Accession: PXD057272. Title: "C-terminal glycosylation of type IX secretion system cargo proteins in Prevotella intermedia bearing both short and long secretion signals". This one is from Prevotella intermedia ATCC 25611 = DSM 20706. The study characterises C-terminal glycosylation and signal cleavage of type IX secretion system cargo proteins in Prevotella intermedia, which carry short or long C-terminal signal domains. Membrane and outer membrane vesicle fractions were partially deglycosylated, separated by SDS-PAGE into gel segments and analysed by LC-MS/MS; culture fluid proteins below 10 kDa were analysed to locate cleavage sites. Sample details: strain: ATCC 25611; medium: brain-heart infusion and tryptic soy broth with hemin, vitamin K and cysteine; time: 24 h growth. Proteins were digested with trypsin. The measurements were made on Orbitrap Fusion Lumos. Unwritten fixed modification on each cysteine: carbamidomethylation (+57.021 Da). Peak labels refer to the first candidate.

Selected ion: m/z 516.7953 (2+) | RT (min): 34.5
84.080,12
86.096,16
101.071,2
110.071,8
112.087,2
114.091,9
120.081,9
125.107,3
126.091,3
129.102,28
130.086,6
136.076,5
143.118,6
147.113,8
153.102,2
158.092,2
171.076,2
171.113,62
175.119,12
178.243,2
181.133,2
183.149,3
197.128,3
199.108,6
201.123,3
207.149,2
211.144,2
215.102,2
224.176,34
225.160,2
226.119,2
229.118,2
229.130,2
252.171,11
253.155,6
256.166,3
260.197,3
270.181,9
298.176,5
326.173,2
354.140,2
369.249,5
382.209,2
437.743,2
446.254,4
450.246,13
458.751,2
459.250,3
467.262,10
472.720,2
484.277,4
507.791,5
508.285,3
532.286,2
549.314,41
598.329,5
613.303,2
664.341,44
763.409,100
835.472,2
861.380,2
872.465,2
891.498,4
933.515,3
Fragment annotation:
* 175.119 = y_1 +R
* 450.246 = y_4 +GFA
* 549.314 = y_5 +V
* 664.341 = y_6 +D
* 763.409 = y_7 +V
* 382.209 = y_7(2+)
* 891.498 = y_8 +K
* 446.254 = y_8(2+)
* 270.181 = b_2 +[+42.0106]-VK
* 369.249 = b_3 +V
* 484.277 = b_4 +D
* 158.092 = y_1-17
* 229.130 = y_2-17
* 532.286 = y_5-17
* 437.743 = y_8-17(2+)
* 252.171 = b_2-18
* 253.155 = b_2-17
* 114.091 = a_1
* 507.791 = parent-18(2+)
* 508.285 = parent-17(2+)
* 215.102 = internal-VD
* 84.080 = Imm-K-17
* 112.087 = Imm-R-17
* 120.081 = Imm-F
Interpretation: [+42.0106]-VKVDVGFAR (prob. 70%); or VK[+42.0106]VDVGFAR (prob. 15%)
Same sequence; the site is what is uncertain.